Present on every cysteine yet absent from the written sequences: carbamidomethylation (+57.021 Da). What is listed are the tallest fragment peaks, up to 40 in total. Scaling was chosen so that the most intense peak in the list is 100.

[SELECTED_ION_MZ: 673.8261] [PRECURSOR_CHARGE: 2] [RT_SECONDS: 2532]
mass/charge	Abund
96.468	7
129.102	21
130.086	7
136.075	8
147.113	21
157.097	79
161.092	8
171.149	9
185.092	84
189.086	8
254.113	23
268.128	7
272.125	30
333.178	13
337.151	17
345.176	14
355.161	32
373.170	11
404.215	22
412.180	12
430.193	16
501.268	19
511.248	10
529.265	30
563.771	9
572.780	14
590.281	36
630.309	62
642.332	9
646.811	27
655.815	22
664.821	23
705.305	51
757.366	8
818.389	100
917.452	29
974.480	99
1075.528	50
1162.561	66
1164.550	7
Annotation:
y1: 147.113
y3: 333.178
y4: 404.215
y6: 590.281
y7: 705.305
y8: 818.389
y9: 917.452
y10: 974.480
y11: 1075.528
y12: 1162.561
y13^2: 630.309
b2: 185.092
b3: 272.125
b4: 373.170
b5: 430.193
b6: 529.265
b8: 757.366
y1-H2O: 129.102
y1-NH3: 130.086
y12-H2O^2: 572.780
b3-H2O: 254.113
b4-H2O: 355.161
b5-H2O: 412.180
b6-H2O: 511.248
a2: 157.097
a4: 345.176
a6: 501.268
p-H2O^2: 664.821
int(ST-CO): 161.092
int(ST): 189.086
Candidates:
#1 SPSTGVLDGEAGEK (confidence 99%)
Calculated mass: 1345.6361 Da
Backbone bonds with an ion: 11 of 13
From protein: PCI domain-containing protein (WBGene00304257, A0A8R1Z714)
Protein's organism: Pristionchus pacificus

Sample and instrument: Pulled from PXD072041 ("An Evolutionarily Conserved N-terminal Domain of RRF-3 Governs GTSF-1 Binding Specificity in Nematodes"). Organisms in this study: Caenorhabditis briggsae and Pristionchus pacificus. Sample details: material: whole animals (gravid adults); genotype: wild type; treatment: IgG control (rabbit IgG); time: adult; extract: immunoprecipitation. The protease used was trypsin. MS instrument: Q Exactive Plus | fragmentation: HCD.